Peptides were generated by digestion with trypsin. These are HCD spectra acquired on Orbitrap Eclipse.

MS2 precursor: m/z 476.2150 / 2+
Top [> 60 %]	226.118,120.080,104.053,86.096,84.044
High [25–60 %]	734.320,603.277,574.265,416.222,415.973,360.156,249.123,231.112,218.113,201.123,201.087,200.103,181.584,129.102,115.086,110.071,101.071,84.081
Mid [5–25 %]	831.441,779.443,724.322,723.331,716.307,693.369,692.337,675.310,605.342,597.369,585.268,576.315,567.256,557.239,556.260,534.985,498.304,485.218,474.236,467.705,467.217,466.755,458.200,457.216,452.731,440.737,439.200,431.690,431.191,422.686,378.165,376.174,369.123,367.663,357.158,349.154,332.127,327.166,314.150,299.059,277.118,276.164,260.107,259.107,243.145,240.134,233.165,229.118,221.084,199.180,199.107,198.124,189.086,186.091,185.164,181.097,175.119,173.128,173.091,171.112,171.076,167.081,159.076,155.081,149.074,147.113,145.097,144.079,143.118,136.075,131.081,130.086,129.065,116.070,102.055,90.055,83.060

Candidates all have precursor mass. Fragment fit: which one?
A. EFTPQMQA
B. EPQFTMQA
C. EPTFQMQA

EFTPQMQA, choice A.

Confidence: very high
Fragment annotation:
| m/z | ion |
|---|---|
| 84.044 | immonium E-H2O |
| 90.055 | y1 |
| 101.071 | immonium Q |
| 102.055 | a1 |
| 104.053 | immonium M |
| 120.080 | immonium F |
| 200.103 | y2-H2O |
| 201.087 | y2-NH3 |
| 218.113 | y2 |
| 249.123 | a2 |
| 259.107 | b2-H2O |
| 277.118 | b2 |
| 327.166 | int(TPQ) |
| 332.127 | y3-NH3 |
| 349.154 | y3 |
| 357.158 | int(PQM) |
| 360.156 | b3-H2O |
| 378.165 | b3 |
| 467.705 | precursor-NH3^2+ |
| 474.236 | int(FTPQ) |
| 485.218 | int(PQMQ) |
| 557.239 | y5-NH3 |
| 574.265 | y5 |
| 585.268 | b5-H2O |
| 603.277 | b5 |
| 675.310 | y6 |
| 716.307 | b6-H2O |
| 734.320 | b6 |